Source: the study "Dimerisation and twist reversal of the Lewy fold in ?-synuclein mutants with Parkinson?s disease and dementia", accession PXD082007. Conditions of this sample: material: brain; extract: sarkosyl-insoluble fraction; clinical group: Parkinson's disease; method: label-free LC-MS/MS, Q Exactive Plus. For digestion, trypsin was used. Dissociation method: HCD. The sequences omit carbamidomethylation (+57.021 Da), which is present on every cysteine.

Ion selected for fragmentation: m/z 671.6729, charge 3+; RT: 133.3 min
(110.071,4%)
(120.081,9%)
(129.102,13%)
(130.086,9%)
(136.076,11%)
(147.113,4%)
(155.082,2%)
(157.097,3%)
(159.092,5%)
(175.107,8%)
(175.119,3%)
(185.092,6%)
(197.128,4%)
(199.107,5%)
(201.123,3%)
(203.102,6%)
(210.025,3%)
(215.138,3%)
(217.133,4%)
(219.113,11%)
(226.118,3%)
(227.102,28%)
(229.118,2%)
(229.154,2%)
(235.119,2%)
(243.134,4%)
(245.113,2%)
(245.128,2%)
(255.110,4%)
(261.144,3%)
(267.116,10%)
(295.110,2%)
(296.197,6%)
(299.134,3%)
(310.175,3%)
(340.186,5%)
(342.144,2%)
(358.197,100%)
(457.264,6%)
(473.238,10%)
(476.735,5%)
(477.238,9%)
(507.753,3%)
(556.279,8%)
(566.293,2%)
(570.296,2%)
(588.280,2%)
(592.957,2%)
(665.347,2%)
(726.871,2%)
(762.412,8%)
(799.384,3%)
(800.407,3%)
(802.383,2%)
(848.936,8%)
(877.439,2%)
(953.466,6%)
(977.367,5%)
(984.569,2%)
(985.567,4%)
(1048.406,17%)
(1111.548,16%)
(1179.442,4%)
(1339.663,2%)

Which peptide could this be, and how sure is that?
- TTNPFLDIPHDPNAAVYK: 0.99

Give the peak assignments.
147.113 -> y(1); 310.175 -> y(2); 762.412 -> y(7); 877.439 -> y(8); 507.753 -> y(9)²⁺; 1111.548 -> y(10); 556.279 -> y(10)²⁺; 1339.663 -> y(12); 726.871 -> y(13)²⁺; 800.407 -> y(14)²⁺; 848.936 -> y(15)²⁺; 566.293 -> y(15)³⁺; 203.102 -> b(2); 129.102 -> y(1)-H2O; 130.086 -> y(1)-NH3; 185.092 -> b(2)-H2O; 299.134 -> b(3)-H2O; 175.107 -> a(2); 473.238 -> PFLD internal; 110.071 -> imm H; 120.081 -> imm F; 136.076 -> imm Y